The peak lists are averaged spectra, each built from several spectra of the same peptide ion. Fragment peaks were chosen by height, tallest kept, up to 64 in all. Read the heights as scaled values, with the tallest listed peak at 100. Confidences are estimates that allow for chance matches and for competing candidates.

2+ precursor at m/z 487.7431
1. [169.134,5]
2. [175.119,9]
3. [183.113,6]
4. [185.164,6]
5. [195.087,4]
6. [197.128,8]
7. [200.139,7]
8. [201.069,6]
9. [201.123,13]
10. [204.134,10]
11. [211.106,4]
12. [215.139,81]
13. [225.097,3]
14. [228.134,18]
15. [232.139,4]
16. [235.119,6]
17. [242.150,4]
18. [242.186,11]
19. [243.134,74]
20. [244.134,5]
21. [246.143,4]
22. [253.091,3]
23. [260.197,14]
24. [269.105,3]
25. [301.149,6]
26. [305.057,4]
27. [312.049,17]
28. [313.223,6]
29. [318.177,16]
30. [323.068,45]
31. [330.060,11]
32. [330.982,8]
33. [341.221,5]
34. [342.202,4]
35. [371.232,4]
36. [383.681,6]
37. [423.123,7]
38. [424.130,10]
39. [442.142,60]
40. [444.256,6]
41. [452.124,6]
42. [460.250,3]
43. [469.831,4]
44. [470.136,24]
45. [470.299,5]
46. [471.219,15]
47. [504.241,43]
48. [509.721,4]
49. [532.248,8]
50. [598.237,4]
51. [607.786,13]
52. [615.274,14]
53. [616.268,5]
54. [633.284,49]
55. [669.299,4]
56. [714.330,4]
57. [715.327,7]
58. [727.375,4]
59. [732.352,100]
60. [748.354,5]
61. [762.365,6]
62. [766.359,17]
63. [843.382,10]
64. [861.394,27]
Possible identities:
- LEVEGENGK (0.99)
Intensity explained: 50%
Bonds covered: 6 of 8
Protein match: Dihydrolipoyl dehydrogenase (lpdA, P0A9P0)
Peak annotations: 732.35 is y7, 215.14 is a2, 243.13 is b2, 633.28 is y6, 504.24 is y5, 861.39 is y8, 318.18 is y3, 615.27 is y6-18, 843.38 is y8-18, 204.13 is y2, 715.33 is y7-17, 301.15 is y3-17, 244.13 is b2 isotope, 616.27 is y6-18 isotope, 342.20 is b3

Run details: Sample species: Escherichia coli. Fragmentation: HCD.